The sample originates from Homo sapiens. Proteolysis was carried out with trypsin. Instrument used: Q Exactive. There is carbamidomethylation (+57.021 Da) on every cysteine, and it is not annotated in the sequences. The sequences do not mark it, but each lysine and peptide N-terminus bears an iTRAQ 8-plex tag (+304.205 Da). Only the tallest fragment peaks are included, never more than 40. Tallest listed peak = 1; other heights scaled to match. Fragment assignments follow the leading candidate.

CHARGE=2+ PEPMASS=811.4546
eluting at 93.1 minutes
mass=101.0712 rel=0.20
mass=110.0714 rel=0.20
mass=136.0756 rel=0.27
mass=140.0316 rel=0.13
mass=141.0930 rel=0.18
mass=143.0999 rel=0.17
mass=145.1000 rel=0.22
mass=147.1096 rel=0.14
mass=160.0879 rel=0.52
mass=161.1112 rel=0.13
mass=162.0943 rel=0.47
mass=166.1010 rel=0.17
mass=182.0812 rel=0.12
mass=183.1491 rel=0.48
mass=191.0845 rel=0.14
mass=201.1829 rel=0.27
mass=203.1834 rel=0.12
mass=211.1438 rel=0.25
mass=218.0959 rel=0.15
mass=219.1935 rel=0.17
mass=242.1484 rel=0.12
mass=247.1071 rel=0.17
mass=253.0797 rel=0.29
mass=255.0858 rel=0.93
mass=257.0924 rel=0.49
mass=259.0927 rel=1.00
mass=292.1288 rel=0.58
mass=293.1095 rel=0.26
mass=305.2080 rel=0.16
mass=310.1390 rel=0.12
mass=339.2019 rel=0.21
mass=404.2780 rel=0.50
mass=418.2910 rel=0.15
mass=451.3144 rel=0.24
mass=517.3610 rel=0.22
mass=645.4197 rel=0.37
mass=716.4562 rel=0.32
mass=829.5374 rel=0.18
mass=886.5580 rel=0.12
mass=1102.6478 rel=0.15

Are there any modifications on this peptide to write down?
Modifications to report: none.

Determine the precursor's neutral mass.
From (m/z − 1.00728) × 2 we get 1620.895 Da.

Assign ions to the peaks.
182.0812 = y1, 310.1390 = y2, 404.2780 = b1, 517.3610 = b2, 645.4197 = b3, 716.4562 = b4, 829.5374 = b5, 886.5580 = b6, 1102.6478 = b8, 292.1288 = y2-H2O, 293.1095 = y2-NH3, 242.1484 = internal ALG, 339.2019 = internal PIQ, 101.0712 = immonium Q, 136.0756 = immonium Y, 305.2080 = intact tag

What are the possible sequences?
VLQALGSEPIQY - very strong

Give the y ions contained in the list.
y1 and y2.

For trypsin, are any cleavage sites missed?
The peptide contains none.

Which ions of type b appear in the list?
b1, b2, b3, b4, b5, b6 and b8.